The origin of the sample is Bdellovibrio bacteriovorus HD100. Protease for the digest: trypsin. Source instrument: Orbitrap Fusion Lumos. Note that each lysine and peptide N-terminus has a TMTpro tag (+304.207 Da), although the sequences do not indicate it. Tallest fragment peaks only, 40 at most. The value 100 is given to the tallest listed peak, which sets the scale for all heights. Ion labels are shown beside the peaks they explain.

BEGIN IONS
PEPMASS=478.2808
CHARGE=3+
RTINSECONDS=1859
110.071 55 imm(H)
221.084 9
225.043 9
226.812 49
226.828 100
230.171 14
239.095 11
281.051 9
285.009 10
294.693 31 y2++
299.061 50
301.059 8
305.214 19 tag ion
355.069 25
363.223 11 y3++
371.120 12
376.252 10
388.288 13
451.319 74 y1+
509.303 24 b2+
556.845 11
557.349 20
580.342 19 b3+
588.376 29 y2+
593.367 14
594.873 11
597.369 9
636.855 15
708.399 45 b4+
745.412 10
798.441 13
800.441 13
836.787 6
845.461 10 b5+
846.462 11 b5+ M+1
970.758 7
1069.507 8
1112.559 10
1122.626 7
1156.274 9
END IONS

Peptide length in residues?
The peptide is 7 residues long.

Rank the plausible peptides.
GFAQHHK
Estimated probability: 99%

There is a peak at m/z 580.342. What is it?
m/z 580.342 is due to b3+, that is, the first 3 residues (GFA), charge 1+.

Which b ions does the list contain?
b2, b3, b4 and b5.